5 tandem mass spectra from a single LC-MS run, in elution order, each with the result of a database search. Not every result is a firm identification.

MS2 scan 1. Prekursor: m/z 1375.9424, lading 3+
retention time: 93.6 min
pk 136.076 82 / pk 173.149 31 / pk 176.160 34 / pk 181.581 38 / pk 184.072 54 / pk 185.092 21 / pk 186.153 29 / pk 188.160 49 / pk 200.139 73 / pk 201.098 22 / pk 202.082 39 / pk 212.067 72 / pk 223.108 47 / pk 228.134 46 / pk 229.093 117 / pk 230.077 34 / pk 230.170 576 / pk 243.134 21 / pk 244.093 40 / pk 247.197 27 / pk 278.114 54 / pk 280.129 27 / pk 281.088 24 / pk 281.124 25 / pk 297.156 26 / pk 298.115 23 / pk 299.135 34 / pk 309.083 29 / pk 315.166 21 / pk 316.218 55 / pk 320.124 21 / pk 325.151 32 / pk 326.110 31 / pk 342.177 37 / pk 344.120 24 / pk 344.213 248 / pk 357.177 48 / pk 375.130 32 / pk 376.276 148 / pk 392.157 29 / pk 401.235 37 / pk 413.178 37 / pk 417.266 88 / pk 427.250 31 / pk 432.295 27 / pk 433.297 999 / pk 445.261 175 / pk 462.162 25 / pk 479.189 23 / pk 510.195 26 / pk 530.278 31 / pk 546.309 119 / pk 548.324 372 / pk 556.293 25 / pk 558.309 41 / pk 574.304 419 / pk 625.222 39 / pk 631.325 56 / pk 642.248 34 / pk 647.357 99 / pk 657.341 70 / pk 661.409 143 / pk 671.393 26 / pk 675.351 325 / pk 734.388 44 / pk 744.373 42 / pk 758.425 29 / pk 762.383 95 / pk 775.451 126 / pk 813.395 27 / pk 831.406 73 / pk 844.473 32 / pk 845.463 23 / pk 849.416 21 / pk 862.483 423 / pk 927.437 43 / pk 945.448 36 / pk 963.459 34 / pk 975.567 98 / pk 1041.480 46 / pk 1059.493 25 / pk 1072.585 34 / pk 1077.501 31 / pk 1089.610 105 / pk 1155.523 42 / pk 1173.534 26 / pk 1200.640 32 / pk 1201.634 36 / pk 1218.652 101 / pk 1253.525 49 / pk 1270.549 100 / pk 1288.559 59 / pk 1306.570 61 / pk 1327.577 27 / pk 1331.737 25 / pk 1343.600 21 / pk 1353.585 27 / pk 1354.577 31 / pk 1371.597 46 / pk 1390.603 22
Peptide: [TMT6plex]-NTETSSNNNDT[Phospho]PSNNNDTSSYNNIENISNIDGK[TMT6plex], 0.45 or [TMT6plex]-NTETSSNNNDTPSNNNDTS[Phospho]SYNNIENISNIDGK[TMT6plex], 0.20 or [TMT6plex]-NTETSSNNNDTPS[Phospho]NNNDTSSYNNIENISNIDGK[TMT6plex], 0.20 or [TMT6plex]-NTETSSNNNDTPSNNNDT[Phospho]SSYNNIENISNIDGK[TMT6plex], 0.10
Labelled peaks (first sequence):
ion	m/z
y(2)	433.30
intact tag	230.17
y(6)	862.48
b(3)	574.30
y(3)	548.32
b(4)	675.35
b(1)	344.21
b(2)	445.26
y(1)	376.28
y(4)	661.41
y(5)	775.45
a(3)	546.31
int. NN	229.09
y(8)	1089.61
y(9)	1218.65
a(4)	647.36
y(7)	975.57
b(5)	762.38
a(2)	417.27
imm(Y)	136.08
b(6)-18	831.41
int. NI-28	200.14
b(4)-18	657.34
b(10)	1306.57
b(10)-18	1288.56
a(1)	316.22
int. YN	278.11
int. SN-18	184.07
int. NIE	357.18
int. NI	228.13
a(5)	734.39
b(5)-18	744.37
int. EN	244.09
int. SN	202.08
int. NNI	342.18
int. PSNN	413.18
b(7)-18	945.45
y(9)-17	1201.63
int. PSN	299.14
int. ND	230.08
int. PSNNND	642.25
y(8)-17	1072.59
b(7)	963.46
y(6)-18	844.47
y(9)-18	1200.64
b(2)-18	427.25
b(8)	1077.50
int. YNN	392.16
y(5)-17	758.43
int. NIS-18	297.16
b(9)-18	1173.53
b(3)-18	556.29
y(10)	1331.74
int. PSN-18	281.12
b(8)-18	1059.49
int. NND	344.12
y(6)-17	845.46
int. SYNN	479.19
int. NN-28	201.10
int. PS	185.09
int. IE	243.13
int. NIS	315.17
b(6)	849.42

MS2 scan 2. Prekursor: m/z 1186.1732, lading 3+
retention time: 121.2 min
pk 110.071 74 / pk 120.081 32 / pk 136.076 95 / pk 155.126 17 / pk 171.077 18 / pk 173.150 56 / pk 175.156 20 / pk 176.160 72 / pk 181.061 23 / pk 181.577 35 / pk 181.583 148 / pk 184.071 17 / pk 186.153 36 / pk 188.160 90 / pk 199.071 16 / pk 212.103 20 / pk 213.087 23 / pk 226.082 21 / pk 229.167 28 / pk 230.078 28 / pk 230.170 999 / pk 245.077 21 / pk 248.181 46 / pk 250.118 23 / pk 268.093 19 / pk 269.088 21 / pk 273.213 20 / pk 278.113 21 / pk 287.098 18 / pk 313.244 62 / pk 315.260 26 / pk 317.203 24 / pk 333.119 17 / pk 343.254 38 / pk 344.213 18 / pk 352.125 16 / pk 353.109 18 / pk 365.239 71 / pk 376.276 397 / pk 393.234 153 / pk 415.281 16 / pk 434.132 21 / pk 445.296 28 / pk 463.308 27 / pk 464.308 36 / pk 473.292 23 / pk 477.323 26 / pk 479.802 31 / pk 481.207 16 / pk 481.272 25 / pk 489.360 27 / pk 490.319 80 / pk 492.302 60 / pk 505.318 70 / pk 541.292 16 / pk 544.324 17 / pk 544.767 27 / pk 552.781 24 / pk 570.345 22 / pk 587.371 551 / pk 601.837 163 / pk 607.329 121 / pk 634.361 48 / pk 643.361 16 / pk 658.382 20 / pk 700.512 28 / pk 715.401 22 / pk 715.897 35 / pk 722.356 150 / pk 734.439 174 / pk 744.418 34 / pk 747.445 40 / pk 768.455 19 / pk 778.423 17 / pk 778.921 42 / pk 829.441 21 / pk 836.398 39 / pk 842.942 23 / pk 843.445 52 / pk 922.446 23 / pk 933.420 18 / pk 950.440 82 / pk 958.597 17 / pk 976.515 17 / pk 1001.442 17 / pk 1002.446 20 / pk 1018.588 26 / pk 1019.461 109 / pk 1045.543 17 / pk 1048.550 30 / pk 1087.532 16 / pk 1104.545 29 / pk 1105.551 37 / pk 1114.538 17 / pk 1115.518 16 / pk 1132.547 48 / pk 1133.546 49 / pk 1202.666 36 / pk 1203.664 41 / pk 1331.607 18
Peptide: [TMT6plex]-YVDDNNS[Phospho]IES[Phospho]STNYNNGM[Oxidation]DGNIFPNK[TMT6plex], 0.35 or [TMT6plex]-YVDDNNS[Phospho]IESS[Phospho]TNYNNGM[Oxidation]DGNIFPNK[TMT6plex], 0.25 or [TMT6plex]-YVDDNNS[Phospho]IESST[Phospho]NYNNGM[Oxidation]DGNIFPNK[TMT6plex], 0.15 or [TMT6plex]-YVDDNNS[Phospho]IESSTNY[Phospho]NNGM[Oxidation]DGNIFPNK[TMT6plex], 0.10 or other, 0.15
Labelled peaks (first sequence):
ion	m/z
intact tag	230.17
y(3)	587.37
y(1)	376.28
y(4)	734.44
b(1)	393.23
b(4)	722.36
b(3)	607.33
b(7)-98	1019.46
imm(Y)	136.08
b(6)	950.44
y(2)	490.32
a(1)	365.24
b(2)	492.30
b(8)-98 iso1	1133.55
b(8)-98	1132.55
b(5)	836.40
a(2)	464.31
imm(F)	120.08
y(7)	1018.59
a(6)	922.45
y(2)-17	473.29
y(3)-17	570.35
int. NGM[Oxidation]D	434.13
int. DGN	287.10
b(6)-17	933.42

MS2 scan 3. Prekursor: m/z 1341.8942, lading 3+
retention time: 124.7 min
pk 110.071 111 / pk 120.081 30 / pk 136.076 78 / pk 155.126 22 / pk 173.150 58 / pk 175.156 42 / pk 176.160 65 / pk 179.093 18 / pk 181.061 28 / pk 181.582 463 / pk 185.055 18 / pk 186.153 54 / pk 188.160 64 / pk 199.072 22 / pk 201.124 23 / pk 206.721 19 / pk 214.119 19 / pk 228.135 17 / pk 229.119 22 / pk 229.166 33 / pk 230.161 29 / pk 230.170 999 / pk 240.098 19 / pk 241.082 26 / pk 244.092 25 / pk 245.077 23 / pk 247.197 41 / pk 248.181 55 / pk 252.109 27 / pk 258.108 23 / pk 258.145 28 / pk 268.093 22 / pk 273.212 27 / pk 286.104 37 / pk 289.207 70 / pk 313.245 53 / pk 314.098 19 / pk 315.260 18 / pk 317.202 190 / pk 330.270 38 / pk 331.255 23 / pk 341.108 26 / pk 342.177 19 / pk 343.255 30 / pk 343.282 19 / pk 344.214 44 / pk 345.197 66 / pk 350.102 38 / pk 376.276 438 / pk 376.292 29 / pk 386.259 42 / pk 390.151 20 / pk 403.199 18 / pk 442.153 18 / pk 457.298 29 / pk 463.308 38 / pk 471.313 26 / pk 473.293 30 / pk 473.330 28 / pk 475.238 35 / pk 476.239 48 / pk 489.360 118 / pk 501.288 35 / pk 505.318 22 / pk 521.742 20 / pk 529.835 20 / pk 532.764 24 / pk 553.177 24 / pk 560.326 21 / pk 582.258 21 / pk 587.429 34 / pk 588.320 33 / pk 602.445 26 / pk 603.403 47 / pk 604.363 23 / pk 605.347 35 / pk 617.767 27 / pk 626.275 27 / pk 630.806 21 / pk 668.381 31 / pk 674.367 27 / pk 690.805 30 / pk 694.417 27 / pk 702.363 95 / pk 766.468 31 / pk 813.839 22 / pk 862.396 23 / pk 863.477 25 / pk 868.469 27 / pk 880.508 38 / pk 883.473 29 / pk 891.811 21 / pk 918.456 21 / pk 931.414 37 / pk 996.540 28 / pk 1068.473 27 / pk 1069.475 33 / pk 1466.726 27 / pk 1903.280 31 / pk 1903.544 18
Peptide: [TMT6plex]-SPSSNC[Carbamidomethyl]S[Phospho]HNSQEYS[Phospho]M[Oxidation]DLIDDLNEDNYNLK[TMT6plex], 0.25 or [TMT6plex]-SPSSNC[Carbamidomethyl]S[Phospho]HNS[Phospho]QEYSM[Oxidation]DLIDDLNEDNYNLK[TMT6plex], 0.25 or [TMT6plex]-SPSSNC[Carbamidomethyl]S[Phospho]HNSQEY[Phospho]SM[Oxidation]DLIDDLNEDNYNLK[TMT6plex], 0.15 or [TMT6plex]-SPSSNC[Carbamidomethyl]SHNSQEY[Phospho]S[Phospho]M[Oxidation]DLIDDLNEDNYNLK[TMT6plex], 0.10 or other, 0.25
Labelled peaks (first sequence):
ion	m/z
intact tag	230.17
y(1)	376.28
b(1)	317.20
y(2)	489.36
imm(H)	110.07
b(5)	702.36
imm(Y)	136.08
a(1)	289.21
y(3)	603.40
a(2)	386.26
y(5)	880.51
b(7)-98	931.41
b(3)	501.29
b(4)	588.32
b(8)-98 iso1	1069.48
y(4)	766.47
a(3)	473.29
a(5)	674.37
y(10)	1466.73
b(8)-98	1068.47
y(5)-17	863.48
b(6)	862.40
a(4)	560.33

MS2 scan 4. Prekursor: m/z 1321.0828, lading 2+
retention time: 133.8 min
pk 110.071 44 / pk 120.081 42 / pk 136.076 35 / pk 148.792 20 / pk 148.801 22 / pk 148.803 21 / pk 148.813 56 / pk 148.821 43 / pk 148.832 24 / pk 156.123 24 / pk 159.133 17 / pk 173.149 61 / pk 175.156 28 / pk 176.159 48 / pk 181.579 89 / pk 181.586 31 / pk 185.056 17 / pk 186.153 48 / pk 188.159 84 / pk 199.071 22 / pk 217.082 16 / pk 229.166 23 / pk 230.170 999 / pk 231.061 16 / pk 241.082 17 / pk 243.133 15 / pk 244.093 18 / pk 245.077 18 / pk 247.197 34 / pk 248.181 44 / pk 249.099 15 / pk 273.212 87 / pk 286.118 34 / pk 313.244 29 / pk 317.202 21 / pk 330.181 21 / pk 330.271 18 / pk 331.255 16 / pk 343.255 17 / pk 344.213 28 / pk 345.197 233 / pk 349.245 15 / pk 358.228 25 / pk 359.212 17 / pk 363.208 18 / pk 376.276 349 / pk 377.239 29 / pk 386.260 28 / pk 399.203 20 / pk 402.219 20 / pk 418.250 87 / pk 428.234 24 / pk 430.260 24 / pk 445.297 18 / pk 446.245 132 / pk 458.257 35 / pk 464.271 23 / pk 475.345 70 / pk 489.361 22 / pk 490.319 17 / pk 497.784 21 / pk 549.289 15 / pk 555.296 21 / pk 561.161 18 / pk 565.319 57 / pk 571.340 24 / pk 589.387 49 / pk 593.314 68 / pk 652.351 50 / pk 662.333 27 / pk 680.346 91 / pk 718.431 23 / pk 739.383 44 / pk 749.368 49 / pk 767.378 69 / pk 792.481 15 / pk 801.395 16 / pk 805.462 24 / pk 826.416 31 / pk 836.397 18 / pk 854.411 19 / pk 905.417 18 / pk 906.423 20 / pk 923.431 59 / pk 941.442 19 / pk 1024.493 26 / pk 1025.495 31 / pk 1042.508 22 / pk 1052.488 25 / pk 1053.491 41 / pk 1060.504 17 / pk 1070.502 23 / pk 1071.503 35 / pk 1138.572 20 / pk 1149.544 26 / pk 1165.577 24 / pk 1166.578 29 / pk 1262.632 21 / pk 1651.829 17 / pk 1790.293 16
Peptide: [TMT6plex]-DTFSSSS[Phospho]FLIC[Carbamidomethyl]DS[Phospho]SENVK[TMT6plex], 0.90
Monoisotopic mass: 2640.1473 Da
Residues whose order the peaks leave open: S7-S13
Labelled peaks:
ion	m/z
intact tag	230.17
y(1)	376.28
b(1)	345.20
b(2)	446.25
b(4)	680.35
a(2)	418.25
y(2)	475.35
b(5)	767.38
b(3)	593.31
b(7)-98	923.43
a(3)	565.32
a(4)	652.35
y(3)	589.39
b(5)-18	749.37
a(5)	739.38
imm(F)	120.08
a(6)	826.42
b(4)-18	662.33
y(8)-98	1149.54
b(2)-18	428.23
y(5)	805.46
b(8)-98	1070.50
y(4)	718.43
y(9)-98	1262.63
a(1)	317.20
b(6)	854.41
b(6)-18	836.40

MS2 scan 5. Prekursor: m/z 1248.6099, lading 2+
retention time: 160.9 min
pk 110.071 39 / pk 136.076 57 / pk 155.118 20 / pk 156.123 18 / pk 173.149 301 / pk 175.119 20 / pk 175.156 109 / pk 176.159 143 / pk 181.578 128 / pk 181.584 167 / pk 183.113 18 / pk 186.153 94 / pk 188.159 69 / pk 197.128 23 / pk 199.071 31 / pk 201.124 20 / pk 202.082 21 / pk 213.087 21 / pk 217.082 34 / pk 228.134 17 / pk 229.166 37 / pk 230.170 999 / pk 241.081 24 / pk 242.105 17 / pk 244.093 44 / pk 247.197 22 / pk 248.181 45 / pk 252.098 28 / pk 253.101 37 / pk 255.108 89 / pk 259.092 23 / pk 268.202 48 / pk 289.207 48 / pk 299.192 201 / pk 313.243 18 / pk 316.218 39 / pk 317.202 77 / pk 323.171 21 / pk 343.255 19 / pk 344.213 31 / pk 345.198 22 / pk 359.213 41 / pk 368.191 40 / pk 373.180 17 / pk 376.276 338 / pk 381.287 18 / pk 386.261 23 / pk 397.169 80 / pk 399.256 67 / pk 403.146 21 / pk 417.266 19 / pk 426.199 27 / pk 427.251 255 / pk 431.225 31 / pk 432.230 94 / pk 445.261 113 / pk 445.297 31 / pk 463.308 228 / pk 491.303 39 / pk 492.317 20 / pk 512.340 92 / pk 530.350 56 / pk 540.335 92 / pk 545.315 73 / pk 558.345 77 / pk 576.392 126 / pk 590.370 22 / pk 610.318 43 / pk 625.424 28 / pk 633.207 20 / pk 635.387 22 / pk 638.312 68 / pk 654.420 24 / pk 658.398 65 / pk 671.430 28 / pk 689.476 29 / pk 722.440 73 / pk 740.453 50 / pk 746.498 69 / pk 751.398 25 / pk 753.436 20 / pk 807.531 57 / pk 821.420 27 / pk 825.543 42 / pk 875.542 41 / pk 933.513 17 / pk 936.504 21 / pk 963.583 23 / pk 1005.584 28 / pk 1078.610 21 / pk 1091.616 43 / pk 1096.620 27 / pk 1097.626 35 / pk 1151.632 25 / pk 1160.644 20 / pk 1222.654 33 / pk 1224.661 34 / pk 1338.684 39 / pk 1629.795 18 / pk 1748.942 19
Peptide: [TMT6plex]-S[Phospho]QLLS[Phospho]IQDMSEEGLLSK[TMT6plex], 0.70 or [TMT6plex]-S[Phospho]QLLSIQDMS[Phospho]EEGLLSK[TMT6plex], 0.15 or [TMT6plex]-SQLLS[Phospho]IQDMS[Phospho]EEGLLSK[TMT6plex], 0.10
Labelled peaks (first sequence):
ion	m/z
intact tag	230.17
y(1)	376.28
b(2)-98	427.25
y(2)	463.31
y(3)	576.39
b(3)-98	540.34
b(1)	397.17
y(5)	746.50
b(3)	638.31
a(3)	610.32
y(8)	1091.62
y(6)	875.54
y(9)	1222.65
y(2)-18	445.30
y(4)	689.48
b(4)	751.40
int. SEEG	403.15

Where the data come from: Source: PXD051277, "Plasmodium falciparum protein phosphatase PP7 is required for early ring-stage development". organism=Plasmodium falciparum 3D7. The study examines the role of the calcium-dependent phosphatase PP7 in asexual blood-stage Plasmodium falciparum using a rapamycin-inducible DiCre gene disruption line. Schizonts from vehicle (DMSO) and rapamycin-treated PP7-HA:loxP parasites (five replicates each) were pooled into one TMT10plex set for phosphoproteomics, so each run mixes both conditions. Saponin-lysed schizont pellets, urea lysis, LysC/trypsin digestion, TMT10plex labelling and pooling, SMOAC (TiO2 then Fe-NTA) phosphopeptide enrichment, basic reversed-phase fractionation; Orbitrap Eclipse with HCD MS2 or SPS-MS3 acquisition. Conditions of this sample: strain: 3D7 DiCre PP7-HA:loxP; material: schizonts (saponin-lysed parasite pellet); medium: RPMI 1640 with Albumax II in human erythrocytes; extract: SMOAC phosphopeptide enrichment, basic reversed-phase fractionation; tmt channels: vehicle (DMSO) vs rapamycin-induced PP7 disruption, 5 each; fraction: fraction 4. Proteins were digested with trypsin. The spectra come from Orbitrap Eclipse, and fragmentation was by HCD.